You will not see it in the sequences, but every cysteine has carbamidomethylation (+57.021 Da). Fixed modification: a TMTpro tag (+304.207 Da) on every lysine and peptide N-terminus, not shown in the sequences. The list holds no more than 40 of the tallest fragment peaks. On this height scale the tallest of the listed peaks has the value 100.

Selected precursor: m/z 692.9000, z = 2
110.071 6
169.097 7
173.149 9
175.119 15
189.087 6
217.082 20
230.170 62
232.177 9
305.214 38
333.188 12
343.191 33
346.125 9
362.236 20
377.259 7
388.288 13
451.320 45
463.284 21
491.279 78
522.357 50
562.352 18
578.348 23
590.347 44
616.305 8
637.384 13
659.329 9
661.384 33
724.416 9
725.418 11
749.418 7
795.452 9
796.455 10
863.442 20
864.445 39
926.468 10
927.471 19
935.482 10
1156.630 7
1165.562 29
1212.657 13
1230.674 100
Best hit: GEVASDAK (firm, 99%)
Mods: only the fixed ones | Elemental formula: C47[13C]14H103N11[15N]4O20 | Precursor error: -0.0 ppm | Explained intensity: 44% | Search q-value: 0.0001 | Protein match: Galectin-1 (Lgals1, P16045) | Taxon: Mus musculus | Measured neutral mass: 1383.785 Da | Stretches of unproven order: none
Fragment annotation: 451.320 y1, 522.357 y2, 637.384 y3, 724.416 y4, 795.452 y5, 362.236 b1, 491.279 b2, 590.347 b3, 661.384 b4, 863.442 b6, 463.284 a2, 562.352 a3, 305.214 cleaved tag

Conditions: Species sampled: Mus musculus. Recorded for this sample: material: chondrocytes; extract: total protein (unenriched); fraction: 08. The protease here was trypsin. The data come from Orbitrap Fusion Lumos.